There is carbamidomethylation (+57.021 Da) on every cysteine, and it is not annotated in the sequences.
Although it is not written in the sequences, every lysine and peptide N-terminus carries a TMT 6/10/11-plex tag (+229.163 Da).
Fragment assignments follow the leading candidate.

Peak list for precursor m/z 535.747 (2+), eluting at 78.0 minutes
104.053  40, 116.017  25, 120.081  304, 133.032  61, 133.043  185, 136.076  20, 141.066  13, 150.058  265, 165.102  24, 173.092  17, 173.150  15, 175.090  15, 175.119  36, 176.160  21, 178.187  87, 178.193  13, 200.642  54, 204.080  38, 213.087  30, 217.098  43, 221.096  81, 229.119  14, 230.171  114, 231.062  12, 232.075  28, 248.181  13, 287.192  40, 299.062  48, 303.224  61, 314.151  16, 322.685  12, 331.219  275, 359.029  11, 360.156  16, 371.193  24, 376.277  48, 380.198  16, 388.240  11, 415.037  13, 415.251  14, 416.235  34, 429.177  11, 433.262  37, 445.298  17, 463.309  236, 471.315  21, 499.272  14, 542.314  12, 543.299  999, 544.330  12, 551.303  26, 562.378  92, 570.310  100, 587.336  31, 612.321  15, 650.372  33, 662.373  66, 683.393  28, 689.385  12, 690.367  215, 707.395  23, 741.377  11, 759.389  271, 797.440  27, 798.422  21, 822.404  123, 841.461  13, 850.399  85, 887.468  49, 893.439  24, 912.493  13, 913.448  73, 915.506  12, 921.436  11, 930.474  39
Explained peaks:
| m/z | ion |
|---|---|
| 543.299 | b(3) |
| 120.081 | imm. F |
| 331.219 | b(1) |
| 150.058 | y(1) |
| 690.367 | b(4) |
| 133.043 | imm. C(cam) |
| 822.404 | a(5) |
| 230.171 | whole tag |
| 850.399 | b(5) |
| 221.096 | y(2) |
| 662.373 | a(4) |
| 303.224 | a(1) |
| 104.053 | imm. M |
| 204.080 | internal CA-CO |
| 213.087 | internal PD |
| 232.075 | internal CA |
| 893.439 | a(6) |
| 360.156 | internal PDF |
| 921.436 | b(6) |
Assignment: TPDFCAM - probable
PTMs: only the fixed ones
Calculated monoisotopic mass: 1069.4775 Da
Matched intensity: 59%
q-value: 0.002
Species: Homo sapiens
Neutral mass: 1069.479 Da
Residues the ladder does not order: P2-D3

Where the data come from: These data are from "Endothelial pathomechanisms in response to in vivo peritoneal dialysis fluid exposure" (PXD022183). The sample was sourced from Homo sapiens. The proteins were cleaved with trypsin. Note that the data were acquired on Q Exactive with HCD fragmentation.